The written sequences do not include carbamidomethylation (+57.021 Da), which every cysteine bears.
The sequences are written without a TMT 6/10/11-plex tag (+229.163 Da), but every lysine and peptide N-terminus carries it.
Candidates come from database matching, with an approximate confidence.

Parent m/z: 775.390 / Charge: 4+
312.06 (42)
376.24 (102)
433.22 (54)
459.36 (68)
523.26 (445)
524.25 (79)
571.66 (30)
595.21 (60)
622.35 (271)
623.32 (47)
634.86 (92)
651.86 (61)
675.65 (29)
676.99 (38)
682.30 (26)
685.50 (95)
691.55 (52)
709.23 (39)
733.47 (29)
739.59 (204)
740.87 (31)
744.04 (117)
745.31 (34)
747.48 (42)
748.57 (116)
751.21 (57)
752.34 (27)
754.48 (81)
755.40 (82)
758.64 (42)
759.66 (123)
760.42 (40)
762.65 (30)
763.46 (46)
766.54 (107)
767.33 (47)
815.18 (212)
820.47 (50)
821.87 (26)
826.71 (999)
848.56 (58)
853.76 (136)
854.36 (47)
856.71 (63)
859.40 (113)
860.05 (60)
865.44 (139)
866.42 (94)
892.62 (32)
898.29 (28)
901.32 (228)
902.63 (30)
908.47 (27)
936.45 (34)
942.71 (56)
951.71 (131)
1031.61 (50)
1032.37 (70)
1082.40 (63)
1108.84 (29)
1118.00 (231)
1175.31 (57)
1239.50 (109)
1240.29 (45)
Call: IFVDGTLNHMGDVTATCTANEVM(+15.99)K, probability 0.90
Elemental formula: C126[13C]8H218N32[15N]2O43S3
Calculated mass: 3097.5288 Da
Explained intensity: 54%
Cleavages seen: 10 of 23
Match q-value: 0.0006
From protein: Uncharacterized protein (PAPYR_2234, A0ABQ8URQ0)
Organism: Paratrimastix pyriformis
Labelled peaks: 376.24 -> y(1), 523.26 -> y(2), 524.25 -> y(2) 13C, 622.35 -> y(3), 623.32 -> y(3) 13C, 685.50 -> y(10)^2, 815.18 -> b(13)^2, 826.71 -> b(21)^3, 865.44 -> y(5), 866.42 -> y(5) 13C, 901.32 -> b(15)^2, 936.45 -> y(6), 951.71 -> b(16)^2, 1031.61 -> b(17)^2, 1118.00 -> b(19)^2, 1239.50 -> b(21)^2

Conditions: The origin of the sample is Paratrimastix pyriformis. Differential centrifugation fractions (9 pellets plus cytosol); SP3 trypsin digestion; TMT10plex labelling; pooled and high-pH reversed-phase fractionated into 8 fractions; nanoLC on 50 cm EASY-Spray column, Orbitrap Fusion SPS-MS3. Experimental condition: material: cells; tmt channels: differential centrifugation subcellular fractions (LOPIT). Cleavage enzyme: trypsin. Fragmentation: CID; instrument: Orbitrap Fusion. Low-resolution MS/MS; allow 0.5 m/z on fragment masses.